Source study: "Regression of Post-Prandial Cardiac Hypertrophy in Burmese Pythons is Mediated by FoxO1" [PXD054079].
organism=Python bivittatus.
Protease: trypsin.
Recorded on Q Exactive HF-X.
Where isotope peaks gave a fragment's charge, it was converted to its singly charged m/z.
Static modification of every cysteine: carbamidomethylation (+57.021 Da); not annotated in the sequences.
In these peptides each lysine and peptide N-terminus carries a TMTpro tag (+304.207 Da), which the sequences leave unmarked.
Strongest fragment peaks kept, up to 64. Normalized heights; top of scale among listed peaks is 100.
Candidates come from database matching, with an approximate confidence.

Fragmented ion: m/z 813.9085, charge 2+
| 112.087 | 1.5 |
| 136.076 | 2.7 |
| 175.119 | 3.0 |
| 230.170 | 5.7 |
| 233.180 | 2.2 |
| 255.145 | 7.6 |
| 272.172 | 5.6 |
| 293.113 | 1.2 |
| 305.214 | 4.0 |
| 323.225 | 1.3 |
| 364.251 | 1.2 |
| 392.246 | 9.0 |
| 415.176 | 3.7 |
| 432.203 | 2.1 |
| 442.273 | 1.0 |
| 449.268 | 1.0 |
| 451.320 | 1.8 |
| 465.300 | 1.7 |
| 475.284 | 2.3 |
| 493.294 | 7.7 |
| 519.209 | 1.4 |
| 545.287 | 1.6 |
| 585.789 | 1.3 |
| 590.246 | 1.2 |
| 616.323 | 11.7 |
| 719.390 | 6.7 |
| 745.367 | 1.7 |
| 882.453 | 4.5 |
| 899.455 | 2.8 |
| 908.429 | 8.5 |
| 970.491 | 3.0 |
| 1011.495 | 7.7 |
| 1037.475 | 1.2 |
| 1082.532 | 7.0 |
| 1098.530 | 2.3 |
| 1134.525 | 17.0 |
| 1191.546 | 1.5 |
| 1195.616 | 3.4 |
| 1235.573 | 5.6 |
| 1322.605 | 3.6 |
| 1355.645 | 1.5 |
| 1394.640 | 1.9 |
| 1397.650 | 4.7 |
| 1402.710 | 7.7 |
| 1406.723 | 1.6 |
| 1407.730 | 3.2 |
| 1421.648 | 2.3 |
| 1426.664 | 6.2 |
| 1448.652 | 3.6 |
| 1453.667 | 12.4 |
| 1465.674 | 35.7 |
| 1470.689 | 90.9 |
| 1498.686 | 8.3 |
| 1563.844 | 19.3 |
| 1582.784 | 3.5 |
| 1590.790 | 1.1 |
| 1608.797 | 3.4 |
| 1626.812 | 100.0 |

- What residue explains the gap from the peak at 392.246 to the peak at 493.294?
  The observed gap, 101.048, agrees with the residue mass of threonine (T), 101.048.

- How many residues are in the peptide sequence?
  The peptide has 11 residues.

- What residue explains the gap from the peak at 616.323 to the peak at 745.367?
  They sit 129.044 apart, and that matches glutamate (E) (residue mass 129.043).

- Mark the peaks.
  * 175.12 = y1 +R
* 272.17 = y2 +P
* 432.20 = y3 +C
* 545.29 = y4 +L
* 616.32 = y5 +A
* 745.37 = y6 +E
* 908.43 = y7 +Y
* 1037.48 = y8 +E
* 1134.53 = y9 +P
* 1235.57 = y10 +T
* 392.25 = b1 +S
* 493.29 = b2 +T
* 719.39 = b4 +PE
* 882.45 = b5 +Y
* 1011.50 = b6 +E
* 1082.53 = b7 +A
* 1195.62 = b8 +L
* 1355.65 = b9 +C
* 255.15 = y2-NH3
* 415.18 = y3-NH3
* 475.28 = b2-H2O
* 364.25 = a1
* 465.30 = a2
* 1626.81 = precursor
* 519.21 = int(PEYE)
* 590.25 = int(PEYEA)
* 112.09 = R-NH3 immonium
* 136.08 = Y immonium
* 305.21 = cleaved tag

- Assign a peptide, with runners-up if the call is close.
  STPEYEALCPR, probability 99%

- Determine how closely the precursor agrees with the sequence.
  The deviation from the calculated m/z of 813.9095 is -1.2 ppm.